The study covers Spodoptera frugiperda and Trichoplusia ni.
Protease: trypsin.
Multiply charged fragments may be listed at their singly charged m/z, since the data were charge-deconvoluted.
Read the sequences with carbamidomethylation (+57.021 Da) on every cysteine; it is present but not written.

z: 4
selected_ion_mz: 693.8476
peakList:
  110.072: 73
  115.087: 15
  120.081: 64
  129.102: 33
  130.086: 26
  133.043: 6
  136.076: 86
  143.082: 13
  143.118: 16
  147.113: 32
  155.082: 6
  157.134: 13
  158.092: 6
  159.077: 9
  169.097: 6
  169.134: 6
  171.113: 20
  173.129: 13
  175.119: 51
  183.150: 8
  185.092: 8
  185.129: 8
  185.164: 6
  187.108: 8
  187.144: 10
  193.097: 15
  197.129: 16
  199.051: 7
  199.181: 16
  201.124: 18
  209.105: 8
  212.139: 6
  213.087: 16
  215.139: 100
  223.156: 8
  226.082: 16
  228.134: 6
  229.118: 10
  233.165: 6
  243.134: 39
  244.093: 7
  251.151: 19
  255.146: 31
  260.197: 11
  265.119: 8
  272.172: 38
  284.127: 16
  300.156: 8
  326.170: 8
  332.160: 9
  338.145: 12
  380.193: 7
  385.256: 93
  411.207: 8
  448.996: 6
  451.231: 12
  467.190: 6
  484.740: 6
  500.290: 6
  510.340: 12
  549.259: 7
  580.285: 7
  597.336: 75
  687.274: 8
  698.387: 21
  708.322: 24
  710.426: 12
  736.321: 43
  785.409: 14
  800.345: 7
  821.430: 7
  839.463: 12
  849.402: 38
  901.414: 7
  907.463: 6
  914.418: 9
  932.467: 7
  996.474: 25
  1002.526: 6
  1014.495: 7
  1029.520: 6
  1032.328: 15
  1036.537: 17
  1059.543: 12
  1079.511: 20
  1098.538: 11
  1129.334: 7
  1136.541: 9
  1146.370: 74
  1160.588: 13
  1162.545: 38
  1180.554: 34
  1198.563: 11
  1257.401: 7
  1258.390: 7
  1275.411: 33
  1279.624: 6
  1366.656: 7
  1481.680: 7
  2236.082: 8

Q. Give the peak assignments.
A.
147.11	y1 +K
260.20	y2 +L
187.14	y3^2+ +L
510.34	y4 +H
710.43	y6 +AE
839.46	y7 +E
1002.53	y8 +Y
1059.54	y9 +G
1160.59	y10 +T
143.08	b2 +AA
736.32	b7
849.40	b8 +I
996.47	b9 +F
549.26	b10^2+ +T
1198.56	b11 +T
129.10	y1-H2O
130.09	y1-NH3
785.41	b8-CH4SO
1079.51	b10-H2O
1180.55	b11-H2O
1279.62	b12-H2O
1366.66	b13-H2O
1481.68	b14-H2O
115.09	a2
708.32	a7
338.15	internal-AEH
380.19	internal-EHL
451.23	internal-AEHL
467.19	internal-EAEH
110.07	H immonium
120.08	F immonium
136.08	Y immonium

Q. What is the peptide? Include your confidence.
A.
* AAAHM[+15.9949]THIFTTVSDITGYEAEHLLK - 0.99

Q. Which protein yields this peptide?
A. Glycogen [starch] synthase (LOC118280302, A0A9R0F125, Spodoptera frugiperda), residues 259 to 283 (other genes whose proteins hold it: 3).

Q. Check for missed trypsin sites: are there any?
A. None were missed.

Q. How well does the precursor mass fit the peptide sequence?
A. Compared with the calculated m/z (693.8470), the error amounts to +0.9 ppm.

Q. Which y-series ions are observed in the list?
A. y1, y2, y3, y4, y6, y7, y8, y9 and y10.